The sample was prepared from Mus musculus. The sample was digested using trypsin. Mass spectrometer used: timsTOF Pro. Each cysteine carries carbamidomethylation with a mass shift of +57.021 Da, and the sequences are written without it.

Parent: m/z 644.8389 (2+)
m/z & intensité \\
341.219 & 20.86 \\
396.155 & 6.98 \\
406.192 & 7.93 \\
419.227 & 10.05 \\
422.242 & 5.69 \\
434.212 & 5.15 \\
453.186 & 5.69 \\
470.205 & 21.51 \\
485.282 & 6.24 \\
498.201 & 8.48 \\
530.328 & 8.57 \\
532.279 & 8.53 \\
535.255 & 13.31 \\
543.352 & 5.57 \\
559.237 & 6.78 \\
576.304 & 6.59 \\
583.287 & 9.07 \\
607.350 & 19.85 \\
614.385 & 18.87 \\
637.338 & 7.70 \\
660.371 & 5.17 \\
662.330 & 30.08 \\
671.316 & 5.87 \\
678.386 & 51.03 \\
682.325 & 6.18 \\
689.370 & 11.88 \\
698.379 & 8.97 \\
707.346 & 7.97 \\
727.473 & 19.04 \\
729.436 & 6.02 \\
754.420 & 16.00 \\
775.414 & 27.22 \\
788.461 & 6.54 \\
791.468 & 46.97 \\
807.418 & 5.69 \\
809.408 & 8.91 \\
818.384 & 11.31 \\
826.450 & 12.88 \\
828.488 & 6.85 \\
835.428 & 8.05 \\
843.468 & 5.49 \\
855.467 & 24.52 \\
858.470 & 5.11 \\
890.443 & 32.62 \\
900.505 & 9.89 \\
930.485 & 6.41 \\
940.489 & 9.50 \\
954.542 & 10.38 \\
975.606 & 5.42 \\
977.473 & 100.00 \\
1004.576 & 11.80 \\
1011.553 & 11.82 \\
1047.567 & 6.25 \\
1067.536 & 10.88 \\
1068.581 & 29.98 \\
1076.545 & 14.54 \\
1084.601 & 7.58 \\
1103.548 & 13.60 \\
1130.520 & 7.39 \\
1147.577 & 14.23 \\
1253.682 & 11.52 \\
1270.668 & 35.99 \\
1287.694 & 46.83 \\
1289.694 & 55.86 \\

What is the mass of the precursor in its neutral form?
The expression (m/z − 1.00728) × 2 evaluates to 1287.663 Da.

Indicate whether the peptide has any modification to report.
Yes. The peptide carries the following: oxidation on M9.

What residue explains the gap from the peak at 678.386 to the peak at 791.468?
The spacing comes out at 113.082. That corresponds to leucine or isoleucine (L/I), residue mass 113.084.

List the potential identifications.
1. GYGGYIASM[+15.9949]ILK	99%

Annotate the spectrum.
470.205  a5
498.201  b5
543.352  y5-CH4SO
607.350  y5
614.385  y6-CH4SO
660.371  y6-H2O
678.386  y6
682.325  b7
727.473  y7-CH4SO
791.468  y7
954.542  y8
1004.576  y10-CH4SO
1011.553  y9
1068.581  y10